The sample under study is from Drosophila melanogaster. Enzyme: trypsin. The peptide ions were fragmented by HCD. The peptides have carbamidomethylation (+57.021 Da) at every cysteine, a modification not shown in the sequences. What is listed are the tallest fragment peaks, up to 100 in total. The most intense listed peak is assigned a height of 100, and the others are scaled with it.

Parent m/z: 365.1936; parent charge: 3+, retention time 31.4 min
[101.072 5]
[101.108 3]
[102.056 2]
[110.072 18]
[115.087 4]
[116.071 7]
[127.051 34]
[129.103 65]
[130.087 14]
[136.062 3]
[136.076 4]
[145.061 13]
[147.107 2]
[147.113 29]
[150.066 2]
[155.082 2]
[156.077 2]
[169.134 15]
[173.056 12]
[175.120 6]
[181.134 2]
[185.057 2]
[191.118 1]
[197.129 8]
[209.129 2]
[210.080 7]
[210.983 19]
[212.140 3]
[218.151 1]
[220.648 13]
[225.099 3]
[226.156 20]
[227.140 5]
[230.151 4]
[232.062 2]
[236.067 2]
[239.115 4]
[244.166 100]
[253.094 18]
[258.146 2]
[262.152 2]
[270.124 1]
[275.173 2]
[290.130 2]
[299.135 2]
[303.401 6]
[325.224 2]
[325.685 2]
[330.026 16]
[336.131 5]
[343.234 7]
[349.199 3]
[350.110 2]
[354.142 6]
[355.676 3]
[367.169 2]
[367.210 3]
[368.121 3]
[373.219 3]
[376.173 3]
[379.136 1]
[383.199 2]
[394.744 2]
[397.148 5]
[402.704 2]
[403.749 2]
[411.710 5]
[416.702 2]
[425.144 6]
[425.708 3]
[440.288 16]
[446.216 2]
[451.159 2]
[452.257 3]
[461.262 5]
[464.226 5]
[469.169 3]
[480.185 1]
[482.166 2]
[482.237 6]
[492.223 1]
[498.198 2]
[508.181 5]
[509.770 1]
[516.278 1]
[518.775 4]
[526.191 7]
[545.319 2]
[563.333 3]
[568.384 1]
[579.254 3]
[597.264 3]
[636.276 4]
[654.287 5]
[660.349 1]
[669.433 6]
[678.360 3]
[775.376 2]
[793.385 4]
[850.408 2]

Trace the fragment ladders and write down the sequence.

The precursor at m/z 365.1936, charge 3+, has a neutral mass of 1092.559 Da.

y series, read from the C-terminus, starting from water plus a proton (19.018):
y1 147.113: +128.095 = K
y2 244.166: +97.053 = P
y3 343.234: +99.068 = V
y4 440.288: +97.054 = P
y5 568.384: +128.096 = K
y6 669.433: +101.049 = T
From the last y ion up to MH+: 424.13 = an unread stretch

The b ions, taken from the N-terminus, build up from a proton (1.007):
b2 173.056: +172.049 = a mass that would fit D + G
b4 425.144: +252.088 = a mass that would fit D + H
b5 526.191: +101.047 = T
b6 654.287: +128.096 = K
b8 850.408: +196.121 = a mass that would fit P + V
Whole peptide (MH+, less water) minus the last b ion: 225.15 = a mass that would fit K + P

Together the steps give <172.049><252.088>TKPVPK, with each open stretch written as its mass.

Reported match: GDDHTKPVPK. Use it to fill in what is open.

The gap of 172.049 is GD, calculated 172.048.
The gap of 252.088 is DH, calculated 252.086.
Peptide mass: 1092.556 Da (calculated).

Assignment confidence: firm
Ions assigned: Imm-K at 101.108 | Imm-H at 110.072 | y1-H2O at 129.103 | y1-NH3 at 130.087 | a2 at 145.061 | y1 at 147.113 | internal PV-CO at 169.134 | b2 at 173.056 | internal PV at 197.129 | internal TK-H2O at 212.140 | y4 2+ at 220.648 | internal DH-CO at 225.099 | y2-H2O at 226.156 | y2-NH3 at 227.140 | internal TK at 230.151 | internal HT at 239.115 | y2 at 244.166 | internal DH at 253.094 | y3-H2O at 325.224 | internal DHT-H2O at 336.131 | y3 at 343.234 | internal HTK-H2O at 349.199 | internal DHT at 354.142 | b7-H2O 2+ at 367.169 | internal HTK at 367.210 | internal DDH at 368.121 | b7 2+ at 376.173 | y7-H2O 2+ at 394.744 | a4 at 397.148 | y7 2+ at 403.749 | b8-H2O 2+ at 416.702 | b4 at 425.144 | b8 2+ at 425.708 | y4 at 440.288 | y8-H2O 2+ at 452.257 | y8 2+ at 461.262 | internal DDHT at 469.169 | internal DHTK at 482.237 | a5 at 498.198 | b5-H2O at 508.181 | y9-H2O 2+ at 509.770 | y9 2+ at 518.775 | b5 at 526.191 | y5 at 568.384 | b6-H2O at 636.276 | b6 at 654.287 | y6 at 669.433 | b8 at 850.408